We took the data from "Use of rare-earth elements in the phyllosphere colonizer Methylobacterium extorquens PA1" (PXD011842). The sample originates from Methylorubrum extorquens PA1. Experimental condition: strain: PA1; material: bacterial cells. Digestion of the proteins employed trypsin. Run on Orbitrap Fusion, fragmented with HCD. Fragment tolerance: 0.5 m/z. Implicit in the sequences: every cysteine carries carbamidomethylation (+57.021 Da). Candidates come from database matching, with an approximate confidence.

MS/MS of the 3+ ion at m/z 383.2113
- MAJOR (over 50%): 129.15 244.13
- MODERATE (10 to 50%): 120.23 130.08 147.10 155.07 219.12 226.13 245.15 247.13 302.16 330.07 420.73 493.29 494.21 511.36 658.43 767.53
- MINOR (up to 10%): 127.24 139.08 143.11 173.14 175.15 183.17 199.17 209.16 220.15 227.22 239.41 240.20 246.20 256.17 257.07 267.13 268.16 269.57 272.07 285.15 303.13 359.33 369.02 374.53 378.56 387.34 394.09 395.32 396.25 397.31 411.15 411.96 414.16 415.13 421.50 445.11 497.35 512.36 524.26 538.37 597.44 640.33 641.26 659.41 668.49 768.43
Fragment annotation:
y1 147.10
y2 244.13
b2 247.13
b3 394.09
y1-H2O 129.15
y2-H2O 226.13
a2 219.12
Sequence: M[Oxidation]VFPGIKDPK (95%)
Formula: C53H86N12O14S; Monoisotopic mass: 1146.6107 Da; Precursor mass error: +1.2 ppm; Explained intensity: 39%; From protein: C-type cytochrome (cycA, A0A1S1P5L5); Position in protein: 98-107; Measured neutral mass: 1146.612 Da